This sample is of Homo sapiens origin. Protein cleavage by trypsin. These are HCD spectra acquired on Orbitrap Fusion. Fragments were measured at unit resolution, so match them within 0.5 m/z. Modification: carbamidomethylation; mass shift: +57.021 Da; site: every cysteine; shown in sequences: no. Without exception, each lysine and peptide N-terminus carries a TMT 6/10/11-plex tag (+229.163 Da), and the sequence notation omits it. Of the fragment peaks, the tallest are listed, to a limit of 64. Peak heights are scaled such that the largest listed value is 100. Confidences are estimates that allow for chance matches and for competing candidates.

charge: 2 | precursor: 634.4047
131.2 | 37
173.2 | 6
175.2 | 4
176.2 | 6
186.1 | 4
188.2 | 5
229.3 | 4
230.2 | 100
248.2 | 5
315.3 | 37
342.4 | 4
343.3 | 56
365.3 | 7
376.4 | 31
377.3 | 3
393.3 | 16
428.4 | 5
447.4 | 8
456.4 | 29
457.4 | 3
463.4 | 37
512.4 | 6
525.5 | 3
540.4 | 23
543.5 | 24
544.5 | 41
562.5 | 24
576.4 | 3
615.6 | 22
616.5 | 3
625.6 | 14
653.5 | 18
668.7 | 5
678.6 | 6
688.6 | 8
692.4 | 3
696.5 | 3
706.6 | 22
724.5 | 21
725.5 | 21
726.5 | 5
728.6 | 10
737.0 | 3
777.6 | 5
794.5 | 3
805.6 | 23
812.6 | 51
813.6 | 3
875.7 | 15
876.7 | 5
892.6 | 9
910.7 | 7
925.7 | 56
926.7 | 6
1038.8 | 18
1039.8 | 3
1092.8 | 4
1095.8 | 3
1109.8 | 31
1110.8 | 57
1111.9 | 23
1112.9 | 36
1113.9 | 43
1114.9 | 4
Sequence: IISYVSK
Assignment confidence: 0.99
Lower-ranked matches: nothing close
Modifications: only the fixed ones; Theoretical neutral mass: 1266.7953 Da; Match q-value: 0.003; Specificity: one end was not made by the enzyme; Order taken from the database: none
Labelled peaks:
315.3 → a1
343.3 → b1
376.4 → y1
377.3 → y1 13C
428.4 → a2
456.4 → b2
457.4 → b2 13C
463.4 → y2
525.5 → b3-H2O
543.5 → b3
544.5 → y3-H2O
562.5 → y3
625.6 → precursor-H2O++
678.6 → a4
688.6 → b4-H2O
706.6 → b4
725.5 → y4
726.5 → y4 13C
777.6 → a5
794.5 → y5-H2O
805.6 → b5
812.6 → y5
813.6 → y5 13C
892.6 → b6
925.7 → y6
926.7 → y6 13C